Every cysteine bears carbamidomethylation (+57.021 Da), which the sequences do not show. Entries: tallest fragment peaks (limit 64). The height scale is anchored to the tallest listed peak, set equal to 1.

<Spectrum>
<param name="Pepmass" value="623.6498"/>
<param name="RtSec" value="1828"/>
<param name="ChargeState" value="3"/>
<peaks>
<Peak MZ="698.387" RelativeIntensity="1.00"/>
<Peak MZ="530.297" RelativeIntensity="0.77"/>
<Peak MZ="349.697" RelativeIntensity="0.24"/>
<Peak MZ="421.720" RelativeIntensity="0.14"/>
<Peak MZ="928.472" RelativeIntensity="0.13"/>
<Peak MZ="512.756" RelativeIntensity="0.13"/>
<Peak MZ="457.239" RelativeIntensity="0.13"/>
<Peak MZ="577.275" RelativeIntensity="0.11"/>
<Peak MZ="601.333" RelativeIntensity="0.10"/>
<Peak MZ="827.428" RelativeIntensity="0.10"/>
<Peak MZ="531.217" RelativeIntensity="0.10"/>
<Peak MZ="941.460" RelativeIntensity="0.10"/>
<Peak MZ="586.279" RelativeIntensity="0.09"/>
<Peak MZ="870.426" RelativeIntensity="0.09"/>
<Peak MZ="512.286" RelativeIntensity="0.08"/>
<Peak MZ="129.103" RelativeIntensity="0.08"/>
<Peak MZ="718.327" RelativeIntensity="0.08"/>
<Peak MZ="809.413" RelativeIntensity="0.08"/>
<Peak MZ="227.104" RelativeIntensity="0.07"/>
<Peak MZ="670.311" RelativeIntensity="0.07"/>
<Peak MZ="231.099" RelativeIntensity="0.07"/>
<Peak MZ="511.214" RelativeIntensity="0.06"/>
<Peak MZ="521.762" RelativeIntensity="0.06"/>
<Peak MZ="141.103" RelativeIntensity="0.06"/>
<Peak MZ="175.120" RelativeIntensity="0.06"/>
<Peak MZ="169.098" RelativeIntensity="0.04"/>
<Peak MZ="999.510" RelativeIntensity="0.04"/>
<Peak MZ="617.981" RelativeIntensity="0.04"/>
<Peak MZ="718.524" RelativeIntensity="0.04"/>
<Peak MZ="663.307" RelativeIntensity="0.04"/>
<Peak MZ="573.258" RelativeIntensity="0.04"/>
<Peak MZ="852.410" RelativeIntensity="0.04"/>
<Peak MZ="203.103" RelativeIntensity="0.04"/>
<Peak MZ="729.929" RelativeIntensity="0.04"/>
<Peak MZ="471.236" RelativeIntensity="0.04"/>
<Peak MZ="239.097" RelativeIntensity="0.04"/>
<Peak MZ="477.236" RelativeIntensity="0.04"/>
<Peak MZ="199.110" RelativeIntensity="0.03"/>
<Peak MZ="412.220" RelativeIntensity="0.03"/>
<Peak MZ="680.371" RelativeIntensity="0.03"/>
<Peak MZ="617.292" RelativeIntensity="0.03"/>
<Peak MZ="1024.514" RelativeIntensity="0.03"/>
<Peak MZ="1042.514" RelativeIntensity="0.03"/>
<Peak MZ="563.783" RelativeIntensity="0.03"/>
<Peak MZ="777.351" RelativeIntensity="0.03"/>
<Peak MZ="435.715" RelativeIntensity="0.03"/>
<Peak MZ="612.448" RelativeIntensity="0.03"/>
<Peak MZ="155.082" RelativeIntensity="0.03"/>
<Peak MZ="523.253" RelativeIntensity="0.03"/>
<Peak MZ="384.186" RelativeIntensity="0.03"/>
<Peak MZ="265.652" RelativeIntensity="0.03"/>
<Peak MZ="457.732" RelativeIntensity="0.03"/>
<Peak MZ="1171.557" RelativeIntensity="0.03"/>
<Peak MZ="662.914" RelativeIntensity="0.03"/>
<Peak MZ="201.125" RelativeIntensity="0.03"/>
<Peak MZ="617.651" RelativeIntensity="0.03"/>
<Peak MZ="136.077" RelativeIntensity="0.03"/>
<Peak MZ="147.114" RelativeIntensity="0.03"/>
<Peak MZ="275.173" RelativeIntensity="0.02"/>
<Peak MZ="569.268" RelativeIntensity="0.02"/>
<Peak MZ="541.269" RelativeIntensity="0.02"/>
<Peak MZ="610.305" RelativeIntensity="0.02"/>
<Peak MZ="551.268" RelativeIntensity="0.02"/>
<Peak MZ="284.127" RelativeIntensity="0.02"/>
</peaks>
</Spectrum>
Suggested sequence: PEGKEESLATEPAPGTQK (99%)
Modified residues: none
Chemical formula: C79H129N21O31
Calculated mass: 1867.9163 Da
Explained intensity: 79%
Residues whose order the peaks leave open: P1-E2, S7-L8, P14-T16
Labelled peaks: 147.114 y1, 275.173 y2, 530.297 y5, 265.652 y5 2+, 601.333 y6, 698.387 y7, 349.697 y7 2+, 827.428 y8, 928.472 y9, 999.510 y10, 227.104 b2, 284.127 b3, 412.220 b4, 541.269 b5, 670.311 b6, 870.426 b8, 435.715 b8 2+, 941.460 b9, 471.236 b9 2+, 1042.514 b10, 521.762 b10 2+, 1171.557 b11, 586.279 b11 2+, 129.103 y1-H2O, 512.286 y5-H2O, 680.371 y7-H2O, 809.413 y8-H2O, 523.253 b5-H2O, 852.410 b8-H2O, 1024.514 b10-H2O, 512.756 b10-H2O 2+, 577.275 b11-H2O 2+, 199.110 a2, 617.651 prec-H2O 3+, 617.981 prec-NH3 3+, 141.103 int(PA-CO), 155.082 int(PG), 169.098 int(PA), 201.125 int(SL), 203.103 int(TE-CO), 231.099 int(TE)

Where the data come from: Species: Homo sapiens. Ion dissociation was performed by HCD.